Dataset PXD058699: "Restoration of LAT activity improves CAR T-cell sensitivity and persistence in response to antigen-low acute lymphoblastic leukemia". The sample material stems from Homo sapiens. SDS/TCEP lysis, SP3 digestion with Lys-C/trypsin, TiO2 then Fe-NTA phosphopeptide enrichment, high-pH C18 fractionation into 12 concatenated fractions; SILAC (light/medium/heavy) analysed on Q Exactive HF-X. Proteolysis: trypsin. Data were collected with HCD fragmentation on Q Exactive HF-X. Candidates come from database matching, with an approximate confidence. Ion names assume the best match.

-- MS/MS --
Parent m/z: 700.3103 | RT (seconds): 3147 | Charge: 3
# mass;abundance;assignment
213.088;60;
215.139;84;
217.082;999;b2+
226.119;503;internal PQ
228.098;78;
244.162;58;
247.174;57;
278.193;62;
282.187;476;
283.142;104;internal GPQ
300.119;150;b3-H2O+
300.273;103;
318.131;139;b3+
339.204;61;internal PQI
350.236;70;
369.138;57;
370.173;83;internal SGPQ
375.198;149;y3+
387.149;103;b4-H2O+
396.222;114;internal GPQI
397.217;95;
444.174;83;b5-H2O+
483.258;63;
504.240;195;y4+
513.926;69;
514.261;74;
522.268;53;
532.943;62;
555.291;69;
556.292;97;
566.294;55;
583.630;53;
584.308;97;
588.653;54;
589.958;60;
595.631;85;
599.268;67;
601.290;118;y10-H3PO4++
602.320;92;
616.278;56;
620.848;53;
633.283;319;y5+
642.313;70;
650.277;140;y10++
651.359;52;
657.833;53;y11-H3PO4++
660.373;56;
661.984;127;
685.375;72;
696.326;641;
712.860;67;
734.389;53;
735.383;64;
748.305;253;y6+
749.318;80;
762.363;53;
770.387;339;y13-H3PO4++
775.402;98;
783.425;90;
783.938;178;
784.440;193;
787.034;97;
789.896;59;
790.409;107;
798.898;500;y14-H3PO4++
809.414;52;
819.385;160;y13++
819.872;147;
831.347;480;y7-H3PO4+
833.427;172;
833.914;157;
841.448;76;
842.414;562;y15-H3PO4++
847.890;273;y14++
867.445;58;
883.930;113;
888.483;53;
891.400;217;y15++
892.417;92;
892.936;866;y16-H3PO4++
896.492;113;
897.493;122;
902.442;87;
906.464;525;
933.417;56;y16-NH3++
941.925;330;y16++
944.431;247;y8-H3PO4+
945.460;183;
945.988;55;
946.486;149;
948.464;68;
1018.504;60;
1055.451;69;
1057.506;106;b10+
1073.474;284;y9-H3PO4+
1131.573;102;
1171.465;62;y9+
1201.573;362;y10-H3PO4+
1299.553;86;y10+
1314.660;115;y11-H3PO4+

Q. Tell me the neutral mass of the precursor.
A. 2097.909 Da, which is the difference m/z − 1.00728 multiplied by 3.

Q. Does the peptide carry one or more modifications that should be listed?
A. Yes, it is modified: phosphorylation on T12.

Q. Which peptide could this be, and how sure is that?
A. SETSGPQIKELT(ph)DEEAER (very high, 99%)

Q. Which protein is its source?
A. Nuclear migration protein nudC (NUDC, Q9Y266), residues 97 to 114.

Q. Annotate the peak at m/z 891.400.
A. The signal at m/z 891.400 is annotated y15++: the last 15 residues (SGPQIKELTDEEAER), charge 2+.